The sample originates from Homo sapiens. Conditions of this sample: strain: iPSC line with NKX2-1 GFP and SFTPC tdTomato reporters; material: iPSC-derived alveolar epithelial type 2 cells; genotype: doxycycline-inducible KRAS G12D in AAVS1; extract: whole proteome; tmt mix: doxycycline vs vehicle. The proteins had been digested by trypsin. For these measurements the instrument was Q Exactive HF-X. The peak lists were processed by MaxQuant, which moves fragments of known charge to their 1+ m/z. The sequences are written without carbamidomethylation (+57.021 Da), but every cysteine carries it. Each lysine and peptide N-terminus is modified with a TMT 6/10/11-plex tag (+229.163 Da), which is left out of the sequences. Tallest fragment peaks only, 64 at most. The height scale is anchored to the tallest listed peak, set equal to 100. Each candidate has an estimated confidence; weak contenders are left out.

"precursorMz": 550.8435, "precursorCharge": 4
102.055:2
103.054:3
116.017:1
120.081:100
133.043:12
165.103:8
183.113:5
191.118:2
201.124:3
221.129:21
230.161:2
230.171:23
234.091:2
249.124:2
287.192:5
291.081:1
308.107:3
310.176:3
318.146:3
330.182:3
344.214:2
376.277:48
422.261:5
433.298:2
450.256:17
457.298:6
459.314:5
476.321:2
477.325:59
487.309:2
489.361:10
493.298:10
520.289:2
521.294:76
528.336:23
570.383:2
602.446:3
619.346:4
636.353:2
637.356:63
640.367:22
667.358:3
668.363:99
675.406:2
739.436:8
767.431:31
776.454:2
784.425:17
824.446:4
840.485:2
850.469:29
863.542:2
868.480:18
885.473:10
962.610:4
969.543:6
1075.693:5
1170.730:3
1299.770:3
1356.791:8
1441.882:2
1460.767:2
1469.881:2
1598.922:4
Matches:
1. NILENKEGLELLK	90%
Elemental formula: C91[13C]12H177N20[15N]3O28
Calculated mass: 2199.3447 Da
Explained intensity: 14%
Bonds covered: 10 of 12
Protein match: Alpha-enolase (ENO1, P06733)
Position in protein: 216-228
Species: Homo sapiens
Measured neutral mass: 2199.345 Da
Peptide ends: one end was not made by the enzyme
Peak labels:
376.28	y1
489.36	y2
602.45	y3
344.21	b1
457.30	b2
570.38	b3
1170.73	b6
1299.77	b7
1356.79	b8
1469.88	b9
1598.92	b10
1441.88	a9
102.06	Imm-E
230.17	cleaved tag